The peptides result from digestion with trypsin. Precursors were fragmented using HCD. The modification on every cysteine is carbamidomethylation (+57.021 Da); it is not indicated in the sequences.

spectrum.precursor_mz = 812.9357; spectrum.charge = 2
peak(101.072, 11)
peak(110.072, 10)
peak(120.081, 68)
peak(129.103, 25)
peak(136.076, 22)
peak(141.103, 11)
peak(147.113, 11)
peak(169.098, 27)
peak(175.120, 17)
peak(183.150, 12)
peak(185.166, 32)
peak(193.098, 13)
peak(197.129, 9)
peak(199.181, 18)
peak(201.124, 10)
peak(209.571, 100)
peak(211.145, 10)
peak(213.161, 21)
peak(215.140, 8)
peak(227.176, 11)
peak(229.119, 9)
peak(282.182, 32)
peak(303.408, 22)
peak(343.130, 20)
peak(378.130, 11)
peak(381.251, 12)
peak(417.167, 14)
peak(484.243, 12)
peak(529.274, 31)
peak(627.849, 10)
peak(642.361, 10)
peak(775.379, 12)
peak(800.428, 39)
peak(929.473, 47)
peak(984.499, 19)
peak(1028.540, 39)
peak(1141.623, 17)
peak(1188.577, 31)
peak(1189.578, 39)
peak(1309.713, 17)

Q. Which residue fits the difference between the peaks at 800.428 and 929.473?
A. Subtraction gives 129.045, which matches the residue mass of glutamate (E) (129.043).

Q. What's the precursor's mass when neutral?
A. Taking the proton mass 1.00728 off the m/z and then multiplying by 2 gives 1623.857 Da.

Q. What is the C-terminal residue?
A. Arginine, written R.

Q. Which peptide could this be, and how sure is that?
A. SDIPALVEGTLPQER
Estimated probability: 98%

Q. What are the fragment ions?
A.
* 175.120 = y(1)
* 529.274 = y(4)
* 642.361 = y(5)
* 800.428 = y(7)
* 929.473 = y(8)
* 1028.540 = y(9)
* 1141.623 = y(10)
* 1309.713 = y(12)
* 484.243 = b(5)
* 282.182 = IPA internal
* 381.251 = PALV internal
* 101.072 = imm Q

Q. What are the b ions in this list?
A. b5.

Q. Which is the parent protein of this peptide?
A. Probable hydroxyacid-oxoacid transhydrogenase, mitochondrial (T3dh, Q9W265), residues 425 to 439; it is shared, with other genes numbering 1.